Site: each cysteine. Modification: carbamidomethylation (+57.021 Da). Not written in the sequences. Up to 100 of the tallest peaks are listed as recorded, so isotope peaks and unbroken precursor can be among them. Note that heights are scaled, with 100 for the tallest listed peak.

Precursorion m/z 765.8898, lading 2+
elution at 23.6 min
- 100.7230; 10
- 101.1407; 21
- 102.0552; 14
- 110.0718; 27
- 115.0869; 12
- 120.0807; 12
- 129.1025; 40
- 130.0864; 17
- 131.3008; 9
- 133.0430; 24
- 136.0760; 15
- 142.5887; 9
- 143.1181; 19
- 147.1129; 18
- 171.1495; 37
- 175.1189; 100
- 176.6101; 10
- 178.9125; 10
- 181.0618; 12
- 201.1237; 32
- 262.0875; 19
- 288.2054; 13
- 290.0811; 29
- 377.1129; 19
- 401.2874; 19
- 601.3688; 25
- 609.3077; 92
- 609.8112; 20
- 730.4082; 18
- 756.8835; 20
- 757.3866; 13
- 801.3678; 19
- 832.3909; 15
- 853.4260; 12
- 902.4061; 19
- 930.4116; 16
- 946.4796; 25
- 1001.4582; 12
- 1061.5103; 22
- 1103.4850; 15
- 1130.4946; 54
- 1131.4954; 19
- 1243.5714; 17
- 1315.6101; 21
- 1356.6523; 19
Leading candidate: VVDRDSEEAEIIR
Probability: 99%
PTMs: none | Calculated mass: 1529.7686 Da | Error: -2.3 ppm | Bonds covered: 9 of 12 | Protein match: Poly [ADP-ribose] polymerase 1 (PARP1, P09874) | Organism: Homo sapiens | Neutral mass: 1529.765 Da | Residues the ladder does not order: V1-D3, S6-E7
Ion assignments: {"175.1189": "y1 +R", "288.2054": "y2 +I", "401.2874": "y3 +I", "601.3688": "y5 +AE", "730.4082": "y6 +E", "946.4796": "y8 +SE", "1061.5103": "y9 +D", "609.3077": "y10 2+ +R", "801.3678": "b7", "930.4116": "b8 +E", "1001.4582": "b9 +A", "1130.4946": "b10 +E", "1243.5714": "b11 +I", "1356.6523": "b12 +I", "1315.6101": "y11-NH3", "171.1495": "a2", "756.8835": "prec-H2O 2+", "102.0552": "imm(E)", "609.8112": "y10 2+ iso1", "757.3866": "prec-H2O 2+ iso1", "1131.4954": "b10 iso1"}

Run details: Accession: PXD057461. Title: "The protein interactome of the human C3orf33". The sample was sourced from Homo sapiens. Sample details: strain: U2OS; material: cells; genotype: stable expression of 3xFlag-tagged C3orf33; treatment: anti-Flag affinity purification; medium: DMEM high glucose with 10% FBS; extract: anti-Flag bead eluate (3xFlag peptide competition). Digested with trypsin. The experiment used Q Exactive as its mass spectrometer.